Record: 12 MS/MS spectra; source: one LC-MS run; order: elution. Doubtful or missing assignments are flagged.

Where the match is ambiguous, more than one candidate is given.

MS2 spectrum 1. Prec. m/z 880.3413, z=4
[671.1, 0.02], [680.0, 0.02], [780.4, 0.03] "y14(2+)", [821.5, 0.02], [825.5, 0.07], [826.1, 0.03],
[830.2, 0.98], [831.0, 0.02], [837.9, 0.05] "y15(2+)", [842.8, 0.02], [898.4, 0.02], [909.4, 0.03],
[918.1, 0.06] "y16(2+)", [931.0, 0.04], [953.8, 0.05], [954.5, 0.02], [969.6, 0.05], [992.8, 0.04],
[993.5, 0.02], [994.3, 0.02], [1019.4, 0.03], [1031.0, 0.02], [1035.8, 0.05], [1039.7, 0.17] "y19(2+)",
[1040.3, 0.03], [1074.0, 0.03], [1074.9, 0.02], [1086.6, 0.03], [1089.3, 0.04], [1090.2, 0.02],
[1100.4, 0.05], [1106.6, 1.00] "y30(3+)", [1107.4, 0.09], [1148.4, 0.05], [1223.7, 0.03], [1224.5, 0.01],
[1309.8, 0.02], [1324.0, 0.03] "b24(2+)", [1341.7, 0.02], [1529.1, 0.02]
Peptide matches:
- SNPDQADVDHDFVGDAC(+57.02)DSDQDQDGDGHQDSR selected as M+1 (fairly high, 85%)

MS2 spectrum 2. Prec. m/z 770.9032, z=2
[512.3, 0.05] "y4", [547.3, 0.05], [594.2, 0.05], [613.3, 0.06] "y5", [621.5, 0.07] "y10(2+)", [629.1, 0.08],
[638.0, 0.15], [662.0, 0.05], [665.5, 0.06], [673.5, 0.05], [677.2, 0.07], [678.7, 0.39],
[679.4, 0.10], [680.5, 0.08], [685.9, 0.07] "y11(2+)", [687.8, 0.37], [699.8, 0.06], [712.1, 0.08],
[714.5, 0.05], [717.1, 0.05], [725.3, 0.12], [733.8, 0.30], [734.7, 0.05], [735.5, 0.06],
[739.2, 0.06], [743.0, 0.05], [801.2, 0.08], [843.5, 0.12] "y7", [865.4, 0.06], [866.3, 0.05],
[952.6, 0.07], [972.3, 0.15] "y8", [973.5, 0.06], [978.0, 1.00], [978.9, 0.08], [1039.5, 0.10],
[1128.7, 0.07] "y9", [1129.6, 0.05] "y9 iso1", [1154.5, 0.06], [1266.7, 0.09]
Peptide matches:
- IGEIK(+27.99)EETTSHLR (very low, 30%)
- (+27.99)-IGEIKEETTSHLR (very low, 5%)

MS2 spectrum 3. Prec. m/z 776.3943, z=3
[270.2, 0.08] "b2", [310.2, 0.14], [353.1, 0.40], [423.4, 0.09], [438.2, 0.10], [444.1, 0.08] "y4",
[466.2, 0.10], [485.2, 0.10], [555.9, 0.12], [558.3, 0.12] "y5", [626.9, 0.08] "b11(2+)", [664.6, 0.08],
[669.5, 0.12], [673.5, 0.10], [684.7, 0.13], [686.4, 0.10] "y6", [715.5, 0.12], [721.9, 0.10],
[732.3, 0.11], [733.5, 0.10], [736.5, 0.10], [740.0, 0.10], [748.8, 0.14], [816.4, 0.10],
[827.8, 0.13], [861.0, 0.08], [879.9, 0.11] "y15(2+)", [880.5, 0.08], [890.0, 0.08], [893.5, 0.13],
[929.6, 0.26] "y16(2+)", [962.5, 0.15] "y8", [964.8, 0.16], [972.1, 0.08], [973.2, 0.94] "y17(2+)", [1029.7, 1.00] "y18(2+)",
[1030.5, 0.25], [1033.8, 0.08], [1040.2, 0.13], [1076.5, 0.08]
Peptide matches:
- (+27.99)-KLISVDTEHSNIYLQNGPDR (medium, 70%)
- K(+27.99)LISVDTEHSNIYLQNGPDR (very low, 10%)

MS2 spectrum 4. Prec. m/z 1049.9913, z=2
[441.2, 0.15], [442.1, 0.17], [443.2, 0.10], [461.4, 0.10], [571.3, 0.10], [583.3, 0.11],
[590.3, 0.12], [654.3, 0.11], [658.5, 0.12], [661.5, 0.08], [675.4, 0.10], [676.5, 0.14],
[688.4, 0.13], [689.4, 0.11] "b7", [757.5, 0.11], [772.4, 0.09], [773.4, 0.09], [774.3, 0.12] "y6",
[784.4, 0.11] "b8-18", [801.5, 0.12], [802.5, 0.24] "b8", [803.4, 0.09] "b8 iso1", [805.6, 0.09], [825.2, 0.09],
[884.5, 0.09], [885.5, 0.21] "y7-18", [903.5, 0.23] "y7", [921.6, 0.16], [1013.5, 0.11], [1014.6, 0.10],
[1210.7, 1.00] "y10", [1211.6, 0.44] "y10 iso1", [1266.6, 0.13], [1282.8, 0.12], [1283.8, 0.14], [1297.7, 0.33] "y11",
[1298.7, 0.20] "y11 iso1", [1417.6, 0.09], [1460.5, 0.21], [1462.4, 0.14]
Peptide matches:
- (+27.99)-SEGSSVNLSPPLEQC(+57.02)VPDR (very low, 35%)

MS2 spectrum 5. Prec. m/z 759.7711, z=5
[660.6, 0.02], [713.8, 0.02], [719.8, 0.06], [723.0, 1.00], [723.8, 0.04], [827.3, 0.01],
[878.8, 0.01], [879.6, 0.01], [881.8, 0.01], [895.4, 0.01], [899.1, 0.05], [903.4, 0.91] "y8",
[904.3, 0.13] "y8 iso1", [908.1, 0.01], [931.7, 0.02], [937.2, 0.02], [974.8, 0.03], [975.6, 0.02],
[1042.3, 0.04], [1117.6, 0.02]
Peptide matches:
- ISSDLDGHPVPKQAFTDVATGSLGQGLGAAC(+57.02)GM(+15.99)AYTGK selected as M+1 (low, 60%)

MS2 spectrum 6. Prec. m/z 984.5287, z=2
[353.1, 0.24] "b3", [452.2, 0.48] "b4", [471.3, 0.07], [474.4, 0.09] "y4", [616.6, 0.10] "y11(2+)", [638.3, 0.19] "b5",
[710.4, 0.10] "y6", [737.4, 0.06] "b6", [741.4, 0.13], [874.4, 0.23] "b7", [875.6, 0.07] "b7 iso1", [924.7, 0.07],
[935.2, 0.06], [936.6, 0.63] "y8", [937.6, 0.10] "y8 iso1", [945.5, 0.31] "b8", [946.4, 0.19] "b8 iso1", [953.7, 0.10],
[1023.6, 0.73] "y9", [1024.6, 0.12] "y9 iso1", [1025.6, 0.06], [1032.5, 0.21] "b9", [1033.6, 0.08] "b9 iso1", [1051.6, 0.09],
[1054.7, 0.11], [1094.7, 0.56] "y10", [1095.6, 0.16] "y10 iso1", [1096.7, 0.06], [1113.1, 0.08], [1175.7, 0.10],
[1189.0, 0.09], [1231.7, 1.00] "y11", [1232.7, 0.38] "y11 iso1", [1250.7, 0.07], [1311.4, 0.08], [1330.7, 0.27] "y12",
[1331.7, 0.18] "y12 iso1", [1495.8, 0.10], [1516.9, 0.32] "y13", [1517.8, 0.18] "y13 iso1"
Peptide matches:
- (+27.99)-NPLVWVHASPEHVVVTR (fairly high, 85%)

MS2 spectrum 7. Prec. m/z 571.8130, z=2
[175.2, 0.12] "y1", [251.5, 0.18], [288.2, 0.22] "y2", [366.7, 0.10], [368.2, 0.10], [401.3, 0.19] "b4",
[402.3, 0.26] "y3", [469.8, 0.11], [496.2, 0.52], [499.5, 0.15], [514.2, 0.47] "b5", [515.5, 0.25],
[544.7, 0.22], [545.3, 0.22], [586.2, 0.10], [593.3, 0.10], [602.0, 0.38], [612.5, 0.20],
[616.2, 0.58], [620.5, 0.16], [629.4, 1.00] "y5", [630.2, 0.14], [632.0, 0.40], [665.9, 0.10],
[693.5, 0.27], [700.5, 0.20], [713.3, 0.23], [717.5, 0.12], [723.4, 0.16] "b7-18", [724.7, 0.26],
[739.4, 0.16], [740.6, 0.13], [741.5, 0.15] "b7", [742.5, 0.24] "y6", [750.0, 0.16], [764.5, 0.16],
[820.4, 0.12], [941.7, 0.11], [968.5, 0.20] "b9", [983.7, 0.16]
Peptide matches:
- (+27.99)-VGDTLNLNLR (fairly high, 90%)

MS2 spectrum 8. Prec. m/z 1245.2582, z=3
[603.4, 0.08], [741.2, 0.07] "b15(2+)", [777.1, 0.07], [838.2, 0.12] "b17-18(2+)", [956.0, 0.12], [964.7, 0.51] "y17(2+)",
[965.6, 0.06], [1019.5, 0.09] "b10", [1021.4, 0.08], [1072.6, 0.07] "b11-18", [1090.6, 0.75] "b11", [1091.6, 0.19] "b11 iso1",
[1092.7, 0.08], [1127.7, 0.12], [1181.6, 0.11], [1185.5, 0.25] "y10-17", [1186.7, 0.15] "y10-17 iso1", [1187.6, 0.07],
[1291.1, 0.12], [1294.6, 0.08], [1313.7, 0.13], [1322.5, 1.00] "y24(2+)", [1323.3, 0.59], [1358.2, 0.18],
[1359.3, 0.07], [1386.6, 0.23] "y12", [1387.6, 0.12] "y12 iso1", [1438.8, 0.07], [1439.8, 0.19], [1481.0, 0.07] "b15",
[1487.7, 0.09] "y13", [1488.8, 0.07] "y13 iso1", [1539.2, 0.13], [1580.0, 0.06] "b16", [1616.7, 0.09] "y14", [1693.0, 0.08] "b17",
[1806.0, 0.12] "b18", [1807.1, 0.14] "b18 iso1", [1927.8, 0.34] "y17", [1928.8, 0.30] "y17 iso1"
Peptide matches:
- KC(+57.02)SGTEASVVAPPPVVLLPDVETPSEEDC(+57.02)M(+15.99)FGNGK selected as M+1 (low, 45%)
- KC(+57.02)SGTEASVVAPPPVVLLPDVETPSEEDC(+57.02)M(+15.99)FGN(+0.98)GK (very low, 20%)

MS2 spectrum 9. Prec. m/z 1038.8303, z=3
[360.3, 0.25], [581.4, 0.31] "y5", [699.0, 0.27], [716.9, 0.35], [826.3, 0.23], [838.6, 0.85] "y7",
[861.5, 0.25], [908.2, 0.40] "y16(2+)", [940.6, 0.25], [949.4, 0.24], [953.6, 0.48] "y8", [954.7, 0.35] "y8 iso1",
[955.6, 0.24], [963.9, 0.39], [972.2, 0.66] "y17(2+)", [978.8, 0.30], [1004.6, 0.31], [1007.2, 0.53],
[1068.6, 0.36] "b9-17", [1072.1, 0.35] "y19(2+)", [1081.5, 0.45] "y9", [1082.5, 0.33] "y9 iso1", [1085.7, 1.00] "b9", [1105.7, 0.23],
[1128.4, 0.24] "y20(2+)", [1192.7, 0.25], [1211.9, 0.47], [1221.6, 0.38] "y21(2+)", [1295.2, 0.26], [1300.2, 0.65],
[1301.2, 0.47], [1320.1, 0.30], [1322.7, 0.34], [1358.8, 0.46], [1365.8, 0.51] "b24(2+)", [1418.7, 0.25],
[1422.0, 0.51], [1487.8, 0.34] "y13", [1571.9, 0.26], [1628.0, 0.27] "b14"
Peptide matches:
- LQETSNWLLSQQQADGSFQDPC(+57.02)PVLD(-18.01)R (low, 40%)

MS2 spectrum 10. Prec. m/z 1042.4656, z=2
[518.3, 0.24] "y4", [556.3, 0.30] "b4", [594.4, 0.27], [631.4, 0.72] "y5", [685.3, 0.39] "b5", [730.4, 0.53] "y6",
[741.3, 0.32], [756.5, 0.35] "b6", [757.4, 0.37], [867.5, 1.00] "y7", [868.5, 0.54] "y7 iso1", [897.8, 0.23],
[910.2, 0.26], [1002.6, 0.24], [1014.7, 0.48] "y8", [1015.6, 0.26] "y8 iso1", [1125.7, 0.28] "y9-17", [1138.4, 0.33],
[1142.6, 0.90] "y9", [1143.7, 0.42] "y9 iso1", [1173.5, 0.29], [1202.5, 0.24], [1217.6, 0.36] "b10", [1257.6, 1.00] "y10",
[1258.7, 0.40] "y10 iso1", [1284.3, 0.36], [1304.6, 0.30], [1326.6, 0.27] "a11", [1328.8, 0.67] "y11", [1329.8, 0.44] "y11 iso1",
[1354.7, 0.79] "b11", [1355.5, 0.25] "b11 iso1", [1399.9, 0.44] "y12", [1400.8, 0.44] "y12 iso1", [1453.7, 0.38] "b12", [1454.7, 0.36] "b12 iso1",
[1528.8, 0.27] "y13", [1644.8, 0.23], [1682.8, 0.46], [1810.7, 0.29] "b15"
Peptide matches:
- (+27.99)-YGFC(+57.02)EAADQFHVLDEVR (fairly high, 85%)

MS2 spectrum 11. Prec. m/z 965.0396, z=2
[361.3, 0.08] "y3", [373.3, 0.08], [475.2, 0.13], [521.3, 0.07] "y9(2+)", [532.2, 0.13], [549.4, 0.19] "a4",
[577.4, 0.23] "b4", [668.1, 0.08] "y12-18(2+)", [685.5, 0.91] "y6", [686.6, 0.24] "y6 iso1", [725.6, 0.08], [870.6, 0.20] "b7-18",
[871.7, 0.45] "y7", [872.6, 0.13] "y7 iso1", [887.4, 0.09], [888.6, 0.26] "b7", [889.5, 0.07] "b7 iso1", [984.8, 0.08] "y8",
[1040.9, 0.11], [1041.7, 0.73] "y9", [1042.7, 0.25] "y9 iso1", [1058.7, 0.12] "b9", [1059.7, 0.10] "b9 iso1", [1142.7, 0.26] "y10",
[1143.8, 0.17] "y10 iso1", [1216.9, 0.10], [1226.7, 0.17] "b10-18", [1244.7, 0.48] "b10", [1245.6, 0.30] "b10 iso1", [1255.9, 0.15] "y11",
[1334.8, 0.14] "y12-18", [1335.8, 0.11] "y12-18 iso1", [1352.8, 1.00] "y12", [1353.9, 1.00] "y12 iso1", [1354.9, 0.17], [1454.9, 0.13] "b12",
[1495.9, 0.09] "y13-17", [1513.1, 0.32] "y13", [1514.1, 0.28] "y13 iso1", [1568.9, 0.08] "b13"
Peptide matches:
- (+27.99)-KFIC(+57.02)PLTGLWPINTLK (fairly high, 90%)

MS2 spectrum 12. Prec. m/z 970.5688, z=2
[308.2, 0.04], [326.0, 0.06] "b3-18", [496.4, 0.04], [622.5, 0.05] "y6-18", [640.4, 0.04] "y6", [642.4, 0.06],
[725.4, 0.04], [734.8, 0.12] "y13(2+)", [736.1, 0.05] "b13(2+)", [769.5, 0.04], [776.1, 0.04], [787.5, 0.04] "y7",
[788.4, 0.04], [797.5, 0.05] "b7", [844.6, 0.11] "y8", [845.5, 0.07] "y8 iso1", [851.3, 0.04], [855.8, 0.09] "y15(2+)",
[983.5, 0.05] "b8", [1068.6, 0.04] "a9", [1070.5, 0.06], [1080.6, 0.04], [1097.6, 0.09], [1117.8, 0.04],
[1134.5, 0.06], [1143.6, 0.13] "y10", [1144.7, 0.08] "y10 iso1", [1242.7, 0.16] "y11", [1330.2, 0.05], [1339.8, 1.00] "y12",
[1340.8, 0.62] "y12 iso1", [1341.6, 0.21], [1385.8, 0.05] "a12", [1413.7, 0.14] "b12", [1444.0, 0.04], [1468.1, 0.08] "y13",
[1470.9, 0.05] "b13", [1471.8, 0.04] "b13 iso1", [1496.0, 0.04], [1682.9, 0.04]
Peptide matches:
- (+27.99)-TTIEKPVWLGFLGPIIK (medium, 75%)
- TT(+27.99)IEKPVWLGFLGPIIK (very low, 5%)
- T(+27.99)TIEKPVWLGFLGPIIK (very low, 5%)

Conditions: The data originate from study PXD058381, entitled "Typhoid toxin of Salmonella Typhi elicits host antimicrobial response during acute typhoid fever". Sample organism: Homo sapiens. Plasma immunodepleted of 14 abundant proteins (MARS-14), acetone precipitated, S-Trap trypsin digestion; nanoLC (125 min gradient, C18) on Orbitrap Elite, label-free quantification with MaxQuant. Conditions of this sample: material: blood plasma, immunodepleted of 14 abundant proteins. Protein digestion was performed with trypsin. Instrument = LTQ Orbitrap Elite; fragmentation = CID. The fragment scans are low resolution (about ±0.5 m/z).